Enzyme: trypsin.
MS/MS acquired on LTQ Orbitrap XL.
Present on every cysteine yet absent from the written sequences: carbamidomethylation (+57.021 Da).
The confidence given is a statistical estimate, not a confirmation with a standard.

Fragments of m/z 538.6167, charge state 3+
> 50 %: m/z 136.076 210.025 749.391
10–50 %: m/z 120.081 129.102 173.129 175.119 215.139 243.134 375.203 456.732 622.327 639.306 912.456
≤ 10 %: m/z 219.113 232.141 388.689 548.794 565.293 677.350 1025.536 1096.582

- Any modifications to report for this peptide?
  No.

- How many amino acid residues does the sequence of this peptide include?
  It contains 13 residues.

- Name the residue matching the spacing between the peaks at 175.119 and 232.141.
  A difference of 57.022 is observed; it matches glycine (G), residue mass 57.021.

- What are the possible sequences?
  IEQFALYPYKEGR
Probability: 99%

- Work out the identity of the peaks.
  y6+ 749.39; imm(Y) 136.08; a2+ 215.14; y7+ 912.46; imm(F) 120.08; y1+ 175.12; y6++ 375.20; b2+ 243.13; y7++ 456.73; y10++ 622.33; y8+ 1025.54; y11-H2O++ 677.35; internal FA 219.11; y2+ 232.14; y9+ 1096.58; y9++ 548.79

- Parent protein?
  Succinylglutamate desuccinylase (astE, Q88EI7), residues 159 to 171.

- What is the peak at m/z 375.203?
  At m/z 375.203 the ion is y6++, which denotes the last 6 residues (PYKEGR), charge 2+.

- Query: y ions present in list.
  y1, y2, y6, y7, y8, y9 and y10.